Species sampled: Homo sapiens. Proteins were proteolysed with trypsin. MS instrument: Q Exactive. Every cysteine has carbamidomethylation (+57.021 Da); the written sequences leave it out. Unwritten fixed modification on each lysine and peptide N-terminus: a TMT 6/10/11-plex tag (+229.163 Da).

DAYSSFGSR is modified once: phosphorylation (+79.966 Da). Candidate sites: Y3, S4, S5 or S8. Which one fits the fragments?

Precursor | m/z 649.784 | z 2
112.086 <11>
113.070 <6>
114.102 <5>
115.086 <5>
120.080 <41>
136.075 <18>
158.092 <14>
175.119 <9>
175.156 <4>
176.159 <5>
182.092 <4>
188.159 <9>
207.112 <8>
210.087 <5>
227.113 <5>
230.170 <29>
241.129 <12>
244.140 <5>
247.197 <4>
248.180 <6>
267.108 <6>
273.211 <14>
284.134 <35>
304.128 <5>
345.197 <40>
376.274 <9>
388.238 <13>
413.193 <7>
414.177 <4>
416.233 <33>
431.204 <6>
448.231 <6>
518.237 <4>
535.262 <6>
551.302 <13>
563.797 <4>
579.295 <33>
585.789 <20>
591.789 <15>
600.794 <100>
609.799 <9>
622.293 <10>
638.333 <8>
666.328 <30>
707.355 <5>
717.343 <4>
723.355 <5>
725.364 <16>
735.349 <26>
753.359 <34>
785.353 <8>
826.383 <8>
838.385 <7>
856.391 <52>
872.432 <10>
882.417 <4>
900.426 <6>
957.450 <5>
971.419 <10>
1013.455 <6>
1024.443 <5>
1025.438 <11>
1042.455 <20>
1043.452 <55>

Result: site S8, DAYSSFGS[Phospho]R. The modification must be on S8, not on S5, to fit b5 at 753.359, b6 at 900.426 and b7 at 957.450. For b4 at 666.328, b5 at 753.359 and b6 at 900.426, S8 gives a match and placement on S4 gives none. Take b3 at 579.295, b4 at 666.328 and b5 at 753.359: this evidence fits S8 and not Y3.

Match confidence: very high, 99%
Marked peaks: 175.119 y1, 345.197 b1, 416.233 b2, 579.295 b3, 666.328 b4, 753.359 b5, 900.426 b6, 957.450 b7, 158.092 y1-NH3, 244.140 y2-H3PO4, 448.231 y4-H3PO4, 535.262 y5-H3PO4, 622.293 y6-H3PO4, 785.353 y7-H3PO4, 856.391 y8-H3PO4, 735.349 b5-H2O, 882.417 b6-H2O, 388.238 a2, 551.302 a3, 638.333 a4, 725.364 a5, 872.432 a6, 600.794 prec-H3PO4^2, 112.086 R-NH3 immonium, 120.080 F immonium, 136.075 Y immonium, 230.170 cleaved tag